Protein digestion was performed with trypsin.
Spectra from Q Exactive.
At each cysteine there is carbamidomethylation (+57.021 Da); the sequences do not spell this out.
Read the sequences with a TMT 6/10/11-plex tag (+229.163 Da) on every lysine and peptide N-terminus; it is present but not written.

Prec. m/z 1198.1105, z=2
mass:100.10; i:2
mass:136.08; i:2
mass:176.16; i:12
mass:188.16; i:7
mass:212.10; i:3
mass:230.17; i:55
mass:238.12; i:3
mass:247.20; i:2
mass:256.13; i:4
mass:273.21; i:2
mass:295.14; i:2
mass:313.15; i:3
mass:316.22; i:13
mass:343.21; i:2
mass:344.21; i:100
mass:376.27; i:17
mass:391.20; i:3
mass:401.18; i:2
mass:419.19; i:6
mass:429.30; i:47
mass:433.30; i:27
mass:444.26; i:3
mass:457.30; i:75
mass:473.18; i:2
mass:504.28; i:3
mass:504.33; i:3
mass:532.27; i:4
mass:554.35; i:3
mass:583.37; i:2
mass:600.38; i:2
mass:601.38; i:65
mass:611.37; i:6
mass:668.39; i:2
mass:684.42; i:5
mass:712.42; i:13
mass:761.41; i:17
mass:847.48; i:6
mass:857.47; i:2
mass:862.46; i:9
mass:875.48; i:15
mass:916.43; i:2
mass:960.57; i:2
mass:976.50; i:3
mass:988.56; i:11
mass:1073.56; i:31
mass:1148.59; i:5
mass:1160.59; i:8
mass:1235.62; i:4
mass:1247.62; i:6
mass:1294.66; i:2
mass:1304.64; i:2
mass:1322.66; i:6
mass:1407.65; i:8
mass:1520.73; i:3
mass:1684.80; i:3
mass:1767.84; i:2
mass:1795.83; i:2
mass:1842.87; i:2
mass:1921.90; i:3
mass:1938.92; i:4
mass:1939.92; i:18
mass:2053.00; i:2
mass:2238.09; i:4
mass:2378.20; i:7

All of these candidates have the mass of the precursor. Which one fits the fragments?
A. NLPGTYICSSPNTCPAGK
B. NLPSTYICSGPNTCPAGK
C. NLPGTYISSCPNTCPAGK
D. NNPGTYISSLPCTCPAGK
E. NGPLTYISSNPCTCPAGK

A, which is NLPGTYICSSPNTCPAGK. Matched b and y fragment ions: 23 for A, 13 for B, 19 for C, 7 for D and 13 for E.

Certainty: 0.99
Labelled peaks: 136.08 is immonium Y, 212.10 is internal PN, 230.17 is whole tag, 238.12 is internal PGT-H2O, 256.13 is internal PGT, 295.14 is internal PNT-H2O, 313.15 is internal PNT, 316.22 is a1+, 344.21 is b1+, 376.27 is y1+, 419.19 is internal PGTY, 429.30 is a2+, 433.30 is y2+, 457.30 is b2+, 473.18 is internal PNTC, 504.33 is y3+, 532.27 is internal PGTYI, 554.35 is b3+, 583.37 is y4-H2O+, 601.38 is y4+, 611.37 is b4+, 684.42 is a5+, 712.42 is b5+, 761.41 is y5+, 847.48 is a6+, 857.47 is b6-H2O+, 862.46 is y6+, 875.48 is b6+, 960.57 is a7+, 976.50 is y7+, 988.56 is b7+, 1073.56 is y8+, 1148.59 is b8+, 1160.59 is y9+, 1235.62 is b9+, 1247.62 is y10+, 1294.66 is a10+, 1304.64 is b10-H2O+, 1322.66 is b10+, 1407.65 is y11+, 1520.73 is y12+, 1921.90 is y16-NH3+, 1938.92 is y16+